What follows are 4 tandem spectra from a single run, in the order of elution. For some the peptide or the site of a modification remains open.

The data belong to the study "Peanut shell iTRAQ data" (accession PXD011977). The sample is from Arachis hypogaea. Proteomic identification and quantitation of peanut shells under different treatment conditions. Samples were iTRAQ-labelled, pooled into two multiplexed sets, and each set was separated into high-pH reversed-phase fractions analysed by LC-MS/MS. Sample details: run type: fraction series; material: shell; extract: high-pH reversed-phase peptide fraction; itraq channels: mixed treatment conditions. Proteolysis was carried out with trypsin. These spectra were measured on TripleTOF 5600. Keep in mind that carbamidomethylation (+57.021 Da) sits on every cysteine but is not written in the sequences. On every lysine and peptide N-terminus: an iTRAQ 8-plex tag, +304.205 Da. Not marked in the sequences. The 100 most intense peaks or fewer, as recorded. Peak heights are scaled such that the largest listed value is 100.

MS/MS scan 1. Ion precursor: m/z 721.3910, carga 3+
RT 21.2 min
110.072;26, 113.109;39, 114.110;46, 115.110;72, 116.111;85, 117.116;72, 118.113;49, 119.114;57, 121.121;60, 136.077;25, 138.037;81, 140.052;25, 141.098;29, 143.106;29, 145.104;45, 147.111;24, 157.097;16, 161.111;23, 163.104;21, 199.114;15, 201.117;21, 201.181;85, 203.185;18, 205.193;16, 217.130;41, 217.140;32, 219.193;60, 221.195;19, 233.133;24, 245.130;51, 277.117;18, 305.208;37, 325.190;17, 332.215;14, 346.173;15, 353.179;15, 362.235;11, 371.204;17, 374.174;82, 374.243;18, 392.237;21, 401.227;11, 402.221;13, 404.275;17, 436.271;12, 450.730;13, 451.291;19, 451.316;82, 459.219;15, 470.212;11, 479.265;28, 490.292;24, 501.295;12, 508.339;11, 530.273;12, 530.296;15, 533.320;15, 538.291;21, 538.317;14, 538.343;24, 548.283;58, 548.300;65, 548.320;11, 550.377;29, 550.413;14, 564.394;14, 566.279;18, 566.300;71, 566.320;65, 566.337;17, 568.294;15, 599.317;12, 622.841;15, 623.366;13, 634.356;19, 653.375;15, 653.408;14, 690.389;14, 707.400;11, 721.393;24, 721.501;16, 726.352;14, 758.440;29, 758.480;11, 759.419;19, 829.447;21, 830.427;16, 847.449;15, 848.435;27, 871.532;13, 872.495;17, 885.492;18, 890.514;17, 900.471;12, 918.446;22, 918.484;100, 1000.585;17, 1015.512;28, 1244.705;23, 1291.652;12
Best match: no confident match
Measured neutral mass: 2161.151 Da

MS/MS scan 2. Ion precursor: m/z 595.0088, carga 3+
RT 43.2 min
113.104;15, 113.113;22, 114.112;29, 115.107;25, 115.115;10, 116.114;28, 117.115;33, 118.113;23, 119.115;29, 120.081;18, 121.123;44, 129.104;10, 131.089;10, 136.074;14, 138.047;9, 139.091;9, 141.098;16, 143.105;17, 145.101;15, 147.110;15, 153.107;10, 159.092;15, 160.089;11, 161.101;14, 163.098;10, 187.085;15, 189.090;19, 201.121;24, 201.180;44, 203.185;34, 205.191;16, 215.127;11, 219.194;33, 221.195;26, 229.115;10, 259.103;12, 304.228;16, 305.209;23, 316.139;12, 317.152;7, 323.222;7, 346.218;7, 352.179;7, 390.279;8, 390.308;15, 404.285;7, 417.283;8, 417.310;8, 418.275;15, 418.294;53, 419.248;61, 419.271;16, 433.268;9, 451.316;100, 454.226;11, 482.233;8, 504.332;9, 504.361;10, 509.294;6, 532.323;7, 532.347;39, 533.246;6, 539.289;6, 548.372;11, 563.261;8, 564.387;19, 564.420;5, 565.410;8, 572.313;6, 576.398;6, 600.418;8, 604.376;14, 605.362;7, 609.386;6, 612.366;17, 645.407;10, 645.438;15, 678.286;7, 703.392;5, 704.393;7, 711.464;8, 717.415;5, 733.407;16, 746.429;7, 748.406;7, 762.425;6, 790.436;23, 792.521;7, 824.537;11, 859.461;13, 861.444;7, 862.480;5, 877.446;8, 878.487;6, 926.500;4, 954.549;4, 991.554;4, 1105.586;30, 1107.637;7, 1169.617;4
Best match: no confident match
Measured neutral mass: 1782.005 Da

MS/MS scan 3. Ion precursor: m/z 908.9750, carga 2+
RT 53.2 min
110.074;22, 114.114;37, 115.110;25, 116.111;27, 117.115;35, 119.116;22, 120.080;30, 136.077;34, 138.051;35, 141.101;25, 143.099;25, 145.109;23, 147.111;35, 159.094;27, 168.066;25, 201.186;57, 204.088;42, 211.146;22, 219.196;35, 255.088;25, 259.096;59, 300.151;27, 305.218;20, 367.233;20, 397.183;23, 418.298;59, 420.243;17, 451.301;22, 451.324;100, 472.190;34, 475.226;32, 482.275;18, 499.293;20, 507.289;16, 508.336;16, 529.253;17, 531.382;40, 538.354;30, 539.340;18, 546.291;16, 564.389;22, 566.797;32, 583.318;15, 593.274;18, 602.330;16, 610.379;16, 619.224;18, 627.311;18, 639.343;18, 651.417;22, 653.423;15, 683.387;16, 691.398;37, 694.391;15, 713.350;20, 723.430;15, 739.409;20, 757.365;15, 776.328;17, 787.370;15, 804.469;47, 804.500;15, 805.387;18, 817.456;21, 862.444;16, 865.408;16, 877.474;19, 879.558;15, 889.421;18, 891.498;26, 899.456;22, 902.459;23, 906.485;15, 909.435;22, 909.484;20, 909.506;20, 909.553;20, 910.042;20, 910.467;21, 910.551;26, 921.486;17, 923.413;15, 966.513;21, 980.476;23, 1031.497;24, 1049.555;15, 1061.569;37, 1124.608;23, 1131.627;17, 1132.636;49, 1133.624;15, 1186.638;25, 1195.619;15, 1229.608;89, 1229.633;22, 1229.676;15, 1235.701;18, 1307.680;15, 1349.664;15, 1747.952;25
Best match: none found
Measured neutral mass: 1815.935 Da

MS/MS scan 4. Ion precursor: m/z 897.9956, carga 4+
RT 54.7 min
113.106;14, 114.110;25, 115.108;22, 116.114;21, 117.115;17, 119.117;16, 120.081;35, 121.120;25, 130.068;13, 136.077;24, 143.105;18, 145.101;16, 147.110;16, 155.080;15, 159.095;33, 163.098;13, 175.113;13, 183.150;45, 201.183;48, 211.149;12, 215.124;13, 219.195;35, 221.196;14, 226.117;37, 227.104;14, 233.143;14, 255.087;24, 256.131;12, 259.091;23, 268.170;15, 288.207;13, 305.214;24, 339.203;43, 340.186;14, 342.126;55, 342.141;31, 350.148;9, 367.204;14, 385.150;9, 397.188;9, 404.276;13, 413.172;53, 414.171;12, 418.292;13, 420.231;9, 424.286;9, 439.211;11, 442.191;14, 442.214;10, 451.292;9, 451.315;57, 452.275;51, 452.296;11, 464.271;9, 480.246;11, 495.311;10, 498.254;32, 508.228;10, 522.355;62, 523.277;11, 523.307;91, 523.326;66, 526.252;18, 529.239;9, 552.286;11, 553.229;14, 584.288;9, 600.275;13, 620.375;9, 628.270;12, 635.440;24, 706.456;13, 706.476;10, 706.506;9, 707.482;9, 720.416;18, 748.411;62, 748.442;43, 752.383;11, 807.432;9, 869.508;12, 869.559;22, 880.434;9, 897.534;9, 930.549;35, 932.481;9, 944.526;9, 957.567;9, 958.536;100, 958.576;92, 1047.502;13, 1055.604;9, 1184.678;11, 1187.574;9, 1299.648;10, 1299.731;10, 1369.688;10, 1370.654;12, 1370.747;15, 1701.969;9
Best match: unidentified
Measured neutral mass: 3587.953 Da